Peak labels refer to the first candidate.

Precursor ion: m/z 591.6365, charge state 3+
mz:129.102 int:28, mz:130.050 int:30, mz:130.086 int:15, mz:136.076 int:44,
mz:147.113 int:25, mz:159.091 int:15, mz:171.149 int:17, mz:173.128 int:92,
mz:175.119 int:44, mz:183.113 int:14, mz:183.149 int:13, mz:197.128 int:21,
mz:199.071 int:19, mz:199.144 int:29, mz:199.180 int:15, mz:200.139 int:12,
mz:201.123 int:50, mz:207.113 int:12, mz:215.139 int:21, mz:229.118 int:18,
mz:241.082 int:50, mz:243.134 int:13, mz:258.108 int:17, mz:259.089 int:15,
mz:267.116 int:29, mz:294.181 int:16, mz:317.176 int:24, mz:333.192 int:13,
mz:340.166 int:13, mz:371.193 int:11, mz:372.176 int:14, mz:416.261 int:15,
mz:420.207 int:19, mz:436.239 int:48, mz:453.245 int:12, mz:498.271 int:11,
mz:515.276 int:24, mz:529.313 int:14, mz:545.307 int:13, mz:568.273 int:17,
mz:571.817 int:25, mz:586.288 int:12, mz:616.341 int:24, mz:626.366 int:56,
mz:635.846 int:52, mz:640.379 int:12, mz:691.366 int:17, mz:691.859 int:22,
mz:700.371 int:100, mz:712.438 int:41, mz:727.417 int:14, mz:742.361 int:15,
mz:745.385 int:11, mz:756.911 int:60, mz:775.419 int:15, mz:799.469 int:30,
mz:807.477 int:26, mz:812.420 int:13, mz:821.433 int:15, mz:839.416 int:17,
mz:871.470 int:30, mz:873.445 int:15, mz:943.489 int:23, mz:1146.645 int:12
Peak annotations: 129.10 = y1-H2O; 130.09 = y1-NH3; 147.11 = y1; 159.09 = imm. W; 241.08 = b2-NH3; 258.11 = b2; 333.19 = y2; 371.19 = b3; 529.31 = y4; 568.27 = b5-H2O; 586.29 = b5; 626.37 = y5; 727.42 = y6; 943.49 = y8
Interpretation: QELSQMLSETPPVWK
Conf.: 0.99
PTMs: none
Molecular formula: C79H125N19O25S
Theoretical neutral mass: 1771.8815 Da
Intensity explained: 20%
Bond coverage: 9 of 14
From protein: Calcium uptake protein 3, mitochondrial (Micu3, Q9CTY5)
Location: 182-196
Taxon: Mus musculus
Precursor neutral mass: 1771.888 Da
Order not fixed by the main ion series: Q1-E2, S4-Q5, M6-L7, S8-E9, P12-V13

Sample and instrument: The biological source of the sample is Mus musculus. Sample details: genotype: wild type. The peptides result from digestion with trypsin. Fragment spectra were generated by HCD and measured on Q Exactive Plus.